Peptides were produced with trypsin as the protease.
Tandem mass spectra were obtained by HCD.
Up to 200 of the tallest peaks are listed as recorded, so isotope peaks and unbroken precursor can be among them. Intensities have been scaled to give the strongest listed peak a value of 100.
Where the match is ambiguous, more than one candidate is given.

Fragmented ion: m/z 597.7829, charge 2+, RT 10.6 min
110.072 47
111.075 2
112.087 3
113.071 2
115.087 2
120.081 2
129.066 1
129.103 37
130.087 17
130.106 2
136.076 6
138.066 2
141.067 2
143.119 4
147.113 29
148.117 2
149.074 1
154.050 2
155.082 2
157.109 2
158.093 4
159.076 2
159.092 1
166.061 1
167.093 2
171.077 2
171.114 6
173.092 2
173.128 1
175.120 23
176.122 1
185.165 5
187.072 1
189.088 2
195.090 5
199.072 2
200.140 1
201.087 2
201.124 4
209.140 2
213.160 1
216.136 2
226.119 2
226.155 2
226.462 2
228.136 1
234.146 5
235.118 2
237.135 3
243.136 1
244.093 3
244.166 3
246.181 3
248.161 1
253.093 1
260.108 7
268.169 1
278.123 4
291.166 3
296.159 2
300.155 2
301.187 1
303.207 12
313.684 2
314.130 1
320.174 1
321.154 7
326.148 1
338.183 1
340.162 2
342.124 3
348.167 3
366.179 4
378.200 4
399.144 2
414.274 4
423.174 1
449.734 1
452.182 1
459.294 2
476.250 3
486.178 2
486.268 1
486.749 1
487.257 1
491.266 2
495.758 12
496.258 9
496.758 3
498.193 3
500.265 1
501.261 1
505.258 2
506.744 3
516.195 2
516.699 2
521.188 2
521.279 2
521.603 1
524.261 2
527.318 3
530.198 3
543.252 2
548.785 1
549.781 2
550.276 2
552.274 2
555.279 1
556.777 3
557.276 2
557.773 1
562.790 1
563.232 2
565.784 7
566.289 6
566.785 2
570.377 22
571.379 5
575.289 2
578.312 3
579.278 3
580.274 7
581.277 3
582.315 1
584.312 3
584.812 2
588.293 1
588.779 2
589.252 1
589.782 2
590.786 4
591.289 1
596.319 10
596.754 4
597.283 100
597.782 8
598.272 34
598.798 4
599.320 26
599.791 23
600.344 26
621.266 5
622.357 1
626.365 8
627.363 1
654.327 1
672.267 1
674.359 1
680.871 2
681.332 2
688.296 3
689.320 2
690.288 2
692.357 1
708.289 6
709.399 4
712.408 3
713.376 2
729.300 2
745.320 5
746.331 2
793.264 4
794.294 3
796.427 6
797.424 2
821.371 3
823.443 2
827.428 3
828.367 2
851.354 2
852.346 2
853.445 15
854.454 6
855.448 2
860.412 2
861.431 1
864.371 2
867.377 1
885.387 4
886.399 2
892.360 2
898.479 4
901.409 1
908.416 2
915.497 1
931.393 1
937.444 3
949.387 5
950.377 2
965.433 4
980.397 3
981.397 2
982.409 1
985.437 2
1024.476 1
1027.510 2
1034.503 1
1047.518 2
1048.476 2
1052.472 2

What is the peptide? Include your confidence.
M[+15.9949]GHGSSYGVGVK, very strong

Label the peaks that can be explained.
110.07 -> imm(H); 111.08 -> imm(H) isotope; 129.10 -> y1-H2O; 130.09 -> y1-NH3; 130.11 -> y1-H2O isotope; 136.08 -> imm(Y); 141.07 -> b2-CH4SO; 147.11 -> y1; 148.12 -> y1 isotope; 246.18 -> y2; 278.12 -> b3-CH4SO; 303.21 -> y3; 314.13 -> a3; 342.12 -> b3; 399.14 -> b4; 459.29 -> y5; 486.18 -> b5; 486.75 -> y10-H2O++; 495.76 -> y10++; 496.26 -> y10++ isotope; 496.76 -> y10++ 2nd isotope; 524.26 -> y11++; 565.78 -> parent-CH4SO++; 566.29 -> parent-CH4SO++ isotope; 588.78 -> parent-H2O++; 597.78 -> parent++; 622.36 -> y6; 692.36 -> y7-NH3; 709.40 -> y7; 729.30 -> b8-CH4SO; 796.43 -> y8; 797.42 -> y8 isotope; 828.37 -> b9-CH4SO; 853.45 -> y9; 854.45 -> y9 isotope; 864.37 -> a9; 885.39 -> b10-CH4SO; 892.36 -> b9; 931.39 -> b10-H2O; 949.39 -> b10; 1047.52 -> y11; 1048.48 -> b11

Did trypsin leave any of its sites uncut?
It has none.

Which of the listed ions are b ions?
b3, b4, b5, b9, b10 and b11.

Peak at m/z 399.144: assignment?
m/z 399.144 is assigned as b4, that is, the first 4 residues (MGHG), charge 1+.

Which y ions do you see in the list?
y1, y2, y3, y5, y6, y7, y8, y9, y10 and y11.